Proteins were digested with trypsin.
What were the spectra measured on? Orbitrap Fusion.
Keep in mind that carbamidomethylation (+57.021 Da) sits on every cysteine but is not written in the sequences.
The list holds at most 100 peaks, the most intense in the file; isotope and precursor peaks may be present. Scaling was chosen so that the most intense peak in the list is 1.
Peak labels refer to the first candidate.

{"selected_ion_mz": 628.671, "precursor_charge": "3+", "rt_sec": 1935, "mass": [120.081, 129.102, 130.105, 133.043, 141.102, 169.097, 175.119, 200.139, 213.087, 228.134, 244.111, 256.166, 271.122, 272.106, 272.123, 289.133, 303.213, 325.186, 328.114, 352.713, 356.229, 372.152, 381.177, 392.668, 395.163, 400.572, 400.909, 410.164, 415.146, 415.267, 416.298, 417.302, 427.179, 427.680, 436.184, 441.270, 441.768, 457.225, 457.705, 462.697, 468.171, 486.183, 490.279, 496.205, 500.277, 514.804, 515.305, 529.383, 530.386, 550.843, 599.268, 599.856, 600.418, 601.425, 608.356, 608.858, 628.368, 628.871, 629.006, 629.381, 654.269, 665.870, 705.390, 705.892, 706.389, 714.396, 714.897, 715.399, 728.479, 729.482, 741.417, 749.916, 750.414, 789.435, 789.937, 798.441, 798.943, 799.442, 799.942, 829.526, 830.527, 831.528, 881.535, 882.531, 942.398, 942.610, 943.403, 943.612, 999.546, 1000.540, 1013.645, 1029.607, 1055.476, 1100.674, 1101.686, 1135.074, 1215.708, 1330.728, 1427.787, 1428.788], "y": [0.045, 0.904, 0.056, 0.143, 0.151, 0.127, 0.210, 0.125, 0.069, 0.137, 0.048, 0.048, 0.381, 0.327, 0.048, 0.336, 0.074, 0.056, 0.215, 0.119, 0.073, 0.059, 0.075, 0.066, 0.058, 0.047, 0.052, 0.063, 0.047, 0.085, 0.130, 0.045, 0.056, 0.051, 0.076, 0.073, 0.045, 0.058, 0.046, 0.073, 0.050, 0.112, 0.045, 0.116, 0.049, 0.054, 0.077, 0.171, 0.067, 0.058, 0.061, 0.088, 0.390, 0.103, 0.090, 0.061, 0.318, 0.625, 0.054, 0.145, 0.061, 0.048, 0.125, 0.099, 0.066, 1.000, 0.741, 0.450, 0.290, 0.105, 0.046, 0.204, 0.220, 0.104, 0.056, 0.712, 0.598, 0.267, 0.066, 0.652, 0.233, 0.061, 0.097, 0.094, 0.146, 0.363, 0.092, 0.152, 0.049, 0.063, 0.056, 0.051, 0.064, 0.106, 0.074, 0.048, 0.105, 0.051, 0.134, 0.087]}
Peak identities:
m/z 175.119: y1
m/z 303.213: y2
m/z 416.298: y3
m/z 529.383: y4
m/z 600.418: y5
m/z 728.479: y6
m/z 829.526: y7
m/z 415.267: y7++
m/z 942.610: y8
m/z 1013.645: y9
m/z 1100.674: y10
m/z 550.843: y10++
m/z 1215.708: y11
m/z 608.356: y11++
m/z 1330.728: y12
m/z 665.870: y12++
m/z 1427.787: y13
m/z 714.396: y13++
m/z 749.916: y14++
m/z 500.277: y14+++
m/z 798.441: y15++
m/z 289.133: b2
m/z 457.225: b4
m/z 392.668: b7++
m/z 436.184: b8++
m/z 942.398: b9
m/z 1055.476: b10
m/z 200.139: y3-NH3++
m/z 356.229: y6-NH3++
m/z 705.390: y13-H2O++
m/z 789.435: y15-H2O++
m/z 271.122: b2-H2O
m/z 272.106: b2-NH3
m/z 427.179: b8-H2O++
m/z 462.697: b9-H2O++
m/z 133.043: a1
m/z 141.102: internal PA-CO
m/z 169.097: internal PA
m/z 213.087: internal PD
m/z 328.114: internal PDD
m/z 381.177: internal PAPD
m/z 415.146: internal PDDS
m/z 486.183: internal PDDSA
m/z 496.205: internal PAPDD
m/z 599.268: internal PDDSAL
m/z 272.123: b2-H2O iso1
m/z 417.302: y3 iso1
m/z 427.680: b8-H2O++ iso1
m/z 530.386: y4 iso1
m/z 601.425: y5 iso1
m/z 608.858: y11++ iso1
m/z 705.892: y13-H2O++ iso1
m/z 706.389: y13-H2O++ iso2
m/z 714.897: y13++ iso1
m/z 715.399: y13++ iso2
m/z 729.482: y6 iso1
m/z 750.414: y14++ iso1
m/z 789.937: y15-H2O++ iso1
m/z 798.943: y15++ iso1
m/z 799.442: y15++ iso2
m/z 799.942: y15++ iso3
m/z 830.527: y7 iso1
m/z 831.528: y7 iso2
m/z 943.403: b9 iso1
m/z 943.612: y8 iso1
m/z 1101.686: y10 iso1
m/z 1428.788: y13 iso1
Best candidate: CKPAPDDSALTQALLKR
Conf.: almost certain
Elemental formula: C80H138N24O26S
Calculated monoisotopic mass: 1882.9935 Da
Share of listed intensity explained: 76%
Cleavages seen: 15 of 16
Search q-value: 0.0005
Measured neutral mass: 1882.991 Da